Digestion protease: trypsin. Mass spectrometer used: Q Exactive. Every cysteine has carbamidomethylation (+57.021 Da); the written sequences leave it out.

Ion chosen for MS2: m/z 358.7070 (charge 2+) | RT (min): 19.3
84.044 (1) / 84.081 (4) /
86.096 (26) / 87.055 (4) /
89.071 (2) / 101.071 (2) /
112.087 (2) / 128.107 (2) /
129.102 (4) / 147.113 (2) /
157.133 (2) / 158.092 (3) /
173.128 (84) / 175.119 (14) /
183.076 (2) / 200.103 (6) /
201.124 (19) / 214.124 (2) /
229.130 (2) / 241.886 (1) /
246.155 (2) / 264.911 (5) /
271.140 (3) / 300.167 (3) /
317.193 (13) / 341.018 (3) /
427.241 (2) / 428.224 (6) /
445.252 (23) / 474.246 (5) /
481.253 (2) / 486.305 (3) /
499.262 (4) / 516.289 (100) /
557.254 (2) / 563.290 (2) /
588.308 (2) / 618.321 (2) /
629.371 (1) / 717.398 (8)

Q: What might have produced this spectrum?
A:
1) SLAQAAR (very high)

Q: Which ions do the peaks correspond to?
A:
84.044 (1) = imm. Q-NH3 / 84.081 (4) = ? /
86.096 (26) = imm. L/I / 87.055 (4) = ? /
89.071 (2) = ? / 101.071 (2) = imm. Q /
112.087 (2) = imm. R-NH3 / 128.107 (2) = ? /
129.102 (4) = ? / 147.113 (2) = ? /
157.133 (2) = ? / 158.092 (3) = y1-NH3 /
173.128 (84) = a2 / 175.119 (14) = y1 /
183.076 (2) = ? / 200.103 (6) = internal AQ /
201.124 (19) = b2 / 214.124 (2) = ? /
229.130 (2) = y2-NH3 / 241.886 (1) = ? /
246.155 (2) = y2 / 264.911 (5) = ? /
271.140 (3) = internal AQA / 300.167 (3) = y3-NH3 /
317.193 (13) = y3 / 341.018 (3) = ? /
427.241 (2) = y4-H2O / 428.224 (6) = y4-NH3 /
445.252 (23) = y4 / 474.246 (5) = ? /
481.253 (2) = ? / 486.305 (3) = ? /
499.262 (4) = y5-NH3 / 516.289 (100) = y5 /
557.254 (2) = ? / 563.290 (2) = ? /
588.308 (2) = ? / 618.321 (2) = ? /
629.371 (1) = y6 / 717.398 (8) = ?

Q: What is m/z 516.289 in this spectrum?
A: The signal at m/z 516.289 corresponds to y5, namely the last 5 residues (AQAAR), charge 1+.

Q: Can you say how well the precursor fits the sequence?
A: Using the theoretical m/z of 358.7061, one obtains an error of +2.5 ppm.

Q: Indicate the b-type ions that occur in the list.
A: b2.

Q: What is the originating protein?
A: Talin-1 (TLN1, Q9Y490), residues 1130 to 1136.